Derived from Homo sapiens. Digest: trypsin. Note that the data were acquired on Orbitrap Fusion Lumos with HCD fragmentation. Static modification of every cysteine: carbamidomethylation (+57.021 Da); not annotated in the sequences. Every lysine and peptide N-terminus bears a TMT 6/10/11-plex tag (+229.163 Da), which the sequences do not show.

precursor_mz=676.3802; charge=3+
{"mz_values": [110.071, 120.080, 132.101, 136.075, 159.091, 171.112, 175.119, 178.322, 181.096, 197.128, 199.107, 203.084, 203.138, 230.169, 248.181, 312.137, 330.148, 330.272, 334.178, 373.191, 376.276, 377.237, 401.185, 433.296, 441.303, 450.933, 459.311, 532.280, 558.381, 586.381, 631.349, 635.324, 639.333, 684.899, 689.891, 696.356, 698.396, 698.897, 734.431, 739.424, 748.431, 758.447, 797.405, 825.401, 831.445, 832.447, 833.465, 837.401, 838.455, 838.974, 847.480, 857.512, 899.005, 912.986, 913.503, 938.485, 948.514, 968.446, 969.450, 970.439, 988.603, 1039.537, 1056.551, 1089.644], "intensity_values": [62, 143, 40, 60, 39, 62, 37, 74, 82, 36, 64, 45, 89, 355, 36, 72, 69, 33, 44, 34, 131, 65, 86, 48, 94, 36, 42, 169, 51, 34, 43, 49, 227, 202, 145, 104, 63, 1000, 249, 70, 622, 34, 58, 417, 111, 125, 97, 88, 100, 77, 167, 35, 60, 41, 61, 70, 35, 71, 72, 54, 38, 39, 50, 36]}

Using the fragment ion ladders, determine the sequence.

Precursor m/z 676.3802, charge 3+, neutral mass 2026.119 Da.

Start at 19.018 (water plus a proton) and follow the y series from the C-terminus:
y1 132.101: +113.083 = L/I
y2 203.138: +71.037 = A
y3 334.178: +131.040 = M
y5 532.280: +198.102 = possibly P + T (order not shown)
y6 631.349: +99.069 = V
y7 988.603: +357.254 = K(+229.16)
y8 1089.644: +101.041 = T
The gap from the last y ion to the whole peptide (MH+) is 937.48, which corresponds to a stretch that the mass alone does not identify

b ladder as read from the N-terminus, with a proton (1.007) as the base:
b1 377.237: +376.230 = F with the terminal +229.16
b3 639.333: +262.096 = possibly D + F, or M + M (order not shown)
b4 696.356: +57.023 = G
b5 825.401: +129.045 = E
b6 938.485: +113.084 = L/I
b7 1039.537: +101.052 = T

Putting the steps together: F<262.096>GELTKV<198.102>MAL. This is not a full sequence. L = Leu or Ile.

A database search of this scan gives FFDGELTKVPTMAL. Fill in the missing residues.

262.096 = FD (calculated 262.095)
198.102 = PT (calculated 198.100)
Whole peptide: calculated 2026.121 Da, measured 2026.119.

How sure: 99%
Explained peaks: 120.080 is F immonium, 132.101 is y1, 171.112 is int. PT-CO, 181.096 is int. PT-H2O, 197.128 is int. VP, 199.107 is int. PT, 203.084 is int. MA, 203.138 is y2, 230.169 is tag ion, 312.137 is int. PTM-H2O, 330.148 is int. PTM, 334.178 is y3, 377.237 is b1, 401.185 is int. PTMA, 441.303 is int. TK-H2O, 459.311 is int. TK, 532.280 is y5, 558.381 is int. TKV, 631.349 is y6, 639.333 is b3, 689.891 is b8-H2O^2, 696.356 is b4, 698.897 is b8^2, 739.424 is b9-H2O^2, 748.431 is b9^2, 797.405 is a5, 825.401 is b5, 838.974 is b11-NH3^2, 847.480 is b11^2, 912.986 is b12^2, 938.485 is b6, 948.514 is b13^2, 988.603 is y7, 1039.537 is b7, 1089.644 is y8